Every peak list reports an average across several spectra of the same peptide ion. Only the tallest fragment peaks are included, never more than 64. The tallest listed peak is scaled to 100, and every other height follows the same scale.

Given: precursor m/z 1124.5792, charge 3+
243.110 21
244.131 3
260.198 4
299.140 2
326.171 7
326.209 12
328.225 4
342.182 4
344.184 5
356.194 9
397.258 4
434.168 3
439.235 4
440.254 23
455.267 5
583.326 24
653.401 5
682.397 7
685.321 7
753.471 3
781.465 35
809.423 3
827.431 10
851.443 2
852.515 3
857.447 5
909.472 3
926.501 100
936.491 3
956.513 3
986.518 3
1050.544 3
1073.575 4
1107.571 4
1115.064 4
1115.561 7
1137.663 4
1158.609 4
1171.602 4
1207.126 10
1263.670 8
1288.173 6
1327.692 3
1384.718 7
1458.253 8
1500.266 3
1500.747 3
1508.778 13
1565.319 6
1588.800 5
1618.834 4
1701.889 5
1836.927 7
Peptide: NQLTFNQIALEEAGRYAAEDADVTLQLHLK
Probability: 90%
Elemental formula: C148H235N41O49 | Calculated monoisotopic mass: 3370.7157 Da | Matched intensity: 28% | Residues the ladder does not order: N1-Q2, E12-D20, A21-L27, L29-K30
Matched peaks: {"y2": 260.198, "y3": 397.258, "y10": 1137.663, "y19++": 1050.544, "y20++": 1115.064, "y21++": 1171.602, "y22++": 1207.126, "y23++": 1263.670, "y24++": 1327.692, "y25++": 1384.718, "y26++": 1458.253, "y27++": 1508.778, "y28++": 1565.319, "b2": 243.110, "b3": 356.194, "y27-NH3++": 1500.266, "b4-H2O": 439.235, "y20++ M+1": 1115.561, "y27-NH3++ M+1": 1500.747}

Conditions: The sample under study is from Escherichia coli. Peptide fragmentation: HCD.